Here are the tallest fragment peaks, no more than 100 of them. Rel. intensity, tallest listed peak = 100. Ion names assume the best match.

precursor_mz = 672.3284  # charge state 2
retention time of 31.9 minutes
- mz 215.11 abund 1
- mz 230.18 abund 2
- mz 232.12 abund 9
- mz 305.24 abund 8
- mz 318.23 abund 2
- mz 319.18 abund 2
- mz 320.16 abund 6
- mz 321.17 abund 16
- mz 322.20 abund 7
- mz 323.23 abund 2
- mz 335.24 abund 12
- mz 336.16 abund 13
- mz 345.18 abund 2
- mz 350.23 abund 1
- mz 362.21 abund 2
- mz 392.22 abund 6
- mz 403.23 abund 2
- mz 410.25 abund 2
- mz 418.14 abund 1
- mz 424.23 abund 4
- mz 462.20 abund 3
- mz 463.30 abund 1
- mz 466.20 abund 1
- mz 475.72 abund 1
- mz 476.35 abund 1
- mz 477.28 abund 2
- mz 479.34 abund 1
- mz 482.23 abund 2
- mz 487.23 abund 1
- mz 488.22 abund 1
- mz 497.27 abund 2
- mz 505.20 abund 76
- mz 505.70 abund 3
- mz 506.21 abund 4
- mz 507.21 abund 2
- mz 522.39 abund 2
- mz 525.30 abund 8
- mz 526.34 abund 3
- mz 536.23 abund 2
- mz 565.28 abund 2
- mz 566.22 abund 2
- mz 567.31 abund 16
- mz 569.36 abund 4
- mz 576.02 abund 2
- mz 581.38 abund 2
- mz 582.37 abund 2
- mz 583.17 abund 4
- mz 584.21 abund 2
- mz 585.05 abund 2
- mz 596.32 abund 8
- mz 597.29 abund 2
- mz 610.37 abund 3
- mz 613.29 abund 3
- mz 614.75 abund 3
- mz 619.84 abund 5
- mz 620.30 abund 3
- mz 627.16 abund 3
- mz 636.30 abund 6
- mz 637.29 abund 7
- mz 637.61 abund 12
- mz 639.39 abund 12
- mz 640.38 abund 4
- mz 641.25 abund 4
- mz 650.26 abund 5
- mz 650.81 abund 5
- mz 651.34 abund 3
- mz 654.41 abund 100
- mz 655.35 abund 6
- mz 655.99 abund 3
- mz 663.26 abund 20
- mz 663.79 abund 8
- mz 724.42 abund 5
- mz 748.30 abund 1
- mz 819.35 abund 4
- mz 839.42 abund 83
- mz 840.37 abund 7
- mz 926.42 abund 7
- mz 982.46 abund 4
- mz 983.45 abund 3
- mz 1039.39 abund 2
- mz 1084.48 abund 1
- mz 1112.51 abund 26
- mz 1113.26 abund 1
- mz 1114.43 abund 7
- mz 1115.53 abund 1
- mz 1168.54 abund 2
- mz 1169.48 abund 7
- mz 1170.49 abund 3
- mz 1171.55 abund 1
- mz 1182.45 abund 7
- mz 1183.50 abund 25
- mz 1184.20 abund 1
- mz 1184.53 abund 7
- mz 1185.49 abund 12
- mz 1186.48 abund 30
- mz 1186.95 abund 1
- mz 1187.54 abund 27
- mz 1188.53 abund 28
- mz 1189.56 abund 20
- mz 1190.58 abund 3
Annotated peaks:
232.12 → y2 +GR
505.20 → y5 +SGE
620.30 → y6 +D
819.35 → y8 +AQ
410.25 → y8++
982.46 → y9 +Y
362.21 → b1 +[+304.2071]-G
525.30 → b2 +Y
596.32 → b3 +A
724.42 → b4 +Q
839.42 → b5 +D
926.42 → b6 +S
983.45 → b7 +G
1112.51 → b8 +E
1169.48 → b9 +G
663.26 → precursor-H2O++
526.34 → b2 iso1
597.29 → b3 iso1
840.37 → b5 iso1
1170.49 → b9 iso1
Peptide candidates:
- [+304.2071]-GYAQDSGEGR [confident, 99%]
Calculated mass: 1342.6438 Da | Share of listed intensity explained: 35% | Precursor neutral mass: 1342.642 Da | Order taken from the database: none

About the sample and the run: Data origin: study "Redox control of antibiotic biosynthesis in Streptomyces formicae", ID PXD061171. The analysed material came from Streptomyces formicae. Conditions of this sample: material: whole-cell biomass; medium: SFM agar; time: 5 days growth. Digested with trypsin. How were the spectra acquired? On Orbitrap Eclipse, using CID. The fragment scans are low resolution (about ±0.5 m/z).